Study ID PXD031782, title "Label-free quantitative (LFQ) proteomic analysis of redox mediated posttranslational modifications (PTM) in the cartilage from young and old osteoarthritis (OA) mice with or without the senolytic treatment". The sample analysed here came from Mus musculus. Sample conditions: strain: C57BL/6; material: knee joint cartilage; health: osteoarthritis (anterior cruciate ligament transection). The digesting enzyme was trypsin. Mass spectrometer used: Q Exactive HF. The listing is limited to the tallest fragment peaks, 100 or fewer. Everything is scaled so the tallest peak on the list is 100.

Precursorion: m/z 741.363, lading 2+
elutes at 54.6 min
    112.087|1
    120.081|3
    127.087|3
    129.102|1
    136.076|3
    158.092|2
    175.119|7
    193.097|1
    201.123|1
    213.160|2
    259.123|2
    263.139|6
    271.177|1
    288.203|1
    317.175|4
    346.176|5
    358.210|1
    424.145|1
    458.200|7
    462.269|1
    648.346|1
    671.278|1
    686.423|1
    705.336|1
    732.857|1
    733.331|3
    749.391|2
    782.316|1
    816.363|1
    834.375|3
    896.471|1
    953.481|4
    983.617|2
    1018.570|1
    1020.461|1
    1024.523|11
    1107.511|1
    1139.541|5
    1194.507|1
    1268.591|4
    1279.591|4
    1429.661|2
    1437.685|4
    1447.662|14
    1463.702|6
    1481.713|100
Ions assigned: 175.119 y1+ +R; 288.203 y2+ +L; 462.269 y4+ +SS; 648.346 y5+ +W; 749.391 y6+ +T; 896.471 y7+ +F; 953.481 y8+ +G; 1024.523 y9+ +A; 1139.541 y10+ +D; 1268.591 y11+ +E; 458.200 b3+ +[Carbamidomethyl]-RED; 733.331 b6+ +AGF; 834.375 b7+ +T; 1020.461 b8+ +W; 1194.507 b10+ +SS; 158.092 y1-NH3+; 271.177 y2-NH3+; 358.210 y3-NH3+; 816.363 b7-H2O+; 705.336 a6+; 732.857 parent-NH3++; 1481.713 parent+; 112.087 imm(R-NH3); 120.081 imm(F)
Sequence: [Carbamidomethyl]-REDAGFTWSSLR (confidence 0.90)
Mods: carbamidomethylation on the N-terminus
Calculated monoisotopic mass: 1480.7059 Da
Explained intensity: 71%
Bond coverage: 10 of 11
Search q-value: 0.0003